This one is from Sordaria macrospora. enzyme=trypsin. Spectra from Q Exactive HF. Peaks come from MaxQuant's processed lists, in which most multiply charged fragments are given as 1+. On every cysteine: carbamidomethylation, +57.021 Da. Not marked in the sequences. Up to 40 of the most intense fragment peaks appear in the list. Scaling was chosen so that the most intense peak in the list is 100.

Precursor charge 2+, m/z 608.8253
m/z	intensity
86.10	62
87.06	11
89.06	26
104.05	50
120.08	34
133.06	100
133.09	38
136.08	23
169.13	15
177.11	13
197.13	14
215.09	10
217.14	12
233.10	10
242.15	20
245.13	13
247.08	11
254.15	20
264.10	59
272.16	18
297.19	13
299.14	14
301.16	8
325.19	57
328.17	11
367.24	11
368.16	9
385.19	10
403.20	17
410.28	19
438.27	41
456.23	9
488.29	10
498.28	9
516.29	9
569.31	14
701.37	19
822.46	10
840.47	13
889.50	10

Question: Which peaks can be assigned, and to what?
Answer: 133.06 -> y1, 86.10 -> imm. L/I, 264.10 -> y2, 325.19 -> PVGA internal, 104.05 -> imm. M, 438.27 -> PVGAI internal, 242.15 -> GAI internal, 254.15 -> PVG internal, 701.37 -> y7, 272.16 -> TLG internal, 403.20 -> b4, 169.13 -> PV-CO internal, 569.31 -> PVGAIM internal, 197.13 -> PV internal, 840.47 -> b9, 245.13 -> IM internal, 217.14 -> IM-CO internal, 247.08 -> y2-NH3, 87.06 -> imm. N, 367.24 -> GLPV internal, 328.17 -> b3-H2O, 822.46 -> b9-H2O, 215.09 -> b2-H2O, 488.29 -> a5, 385.19 -> b4-H2O, 233.10 -> b2, 498.28 -> b5-H2O, 516.29 -> b5

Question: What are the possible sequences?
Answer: MTLGLPVGAIMN
Confidence: confident

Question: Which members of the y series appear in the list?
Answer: y1, y2 and y7.

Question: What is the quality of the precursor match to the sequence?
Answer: The error is +0.4 ppm relative to the theoretical m/z of 608.8251.

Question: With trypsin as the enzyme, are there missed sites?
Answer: No missed cleavages.

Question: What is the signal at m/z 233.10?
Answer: The ion observed at m/z 233.10 is b2. It represents the first 2 residues (MT), charge 1+.